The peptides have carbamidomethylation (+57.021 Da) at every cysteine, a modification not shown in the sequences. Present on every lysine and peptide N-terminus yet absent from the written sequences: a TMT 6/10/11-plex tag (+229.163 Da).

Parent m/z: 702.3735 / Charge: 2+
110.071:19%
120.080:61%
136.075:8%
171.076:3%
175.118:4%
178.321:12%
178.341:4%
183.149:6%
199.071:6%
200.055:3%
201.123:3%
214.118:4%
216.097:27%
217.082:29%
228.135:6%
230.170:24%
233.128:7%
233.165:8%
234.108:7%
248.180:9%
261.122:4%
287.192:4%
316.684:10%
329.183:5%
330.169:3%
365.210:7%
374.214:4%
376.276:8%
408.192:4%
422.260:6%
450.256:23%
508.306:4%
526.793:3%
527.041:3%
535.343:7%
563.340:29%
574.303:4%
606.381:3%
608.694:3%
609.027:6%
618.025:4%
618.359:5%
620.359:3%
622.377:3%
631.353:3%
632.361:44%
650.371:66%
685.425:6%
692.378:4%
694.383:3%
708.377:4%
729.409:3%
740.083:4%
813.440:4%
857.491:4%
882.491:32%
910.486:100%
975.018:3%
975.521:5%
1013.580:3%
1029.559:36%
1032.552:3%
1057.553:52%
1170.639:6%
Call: GYISPYFINT
Estimated probability: 99%
Alternatives: none in contention
Modifications: only the fixed ones
Theoretical neutral mass: 1402.7336 Da
Matched intensity: 76%
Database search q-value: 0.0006
Protein match: 60 kDa heat shock protein, mitochondrial (HSPD1, P10809)
Peptide ends: one end was not made by the enzyme
What each peak is: 120.080 imm. F, 136.075 imm. Y, 201.123 internal IS, 216.097 y2-H2O, 217.082 y2-NH3, 228.135 internal IN, 230.170 cleaved tag, 233.128 internal PY-CO, 234.108 y2, 261.122 internal PY, 287.192 b1, 329.183 y3-H2O, 330.169 y3-NH3, 408.192 internal PYF, 422.260 a2, 450.256 b2, 535.343 a3, 563.340 b3, 622.377 a4, 632.361 b4-H2O, 650.371 b4, 729.409 b5-H2O, 882.491 a6, 910.486 b6, 1029.559 a7, 1057.553 b7, 1170.639 b8

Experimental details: Sample from Homo sapiens. The sample: material: cultured cells. Cleavage enzyme: trypsin. Precursors were fragmented using HCD; instrument: Orbitrap Fusion Lumos.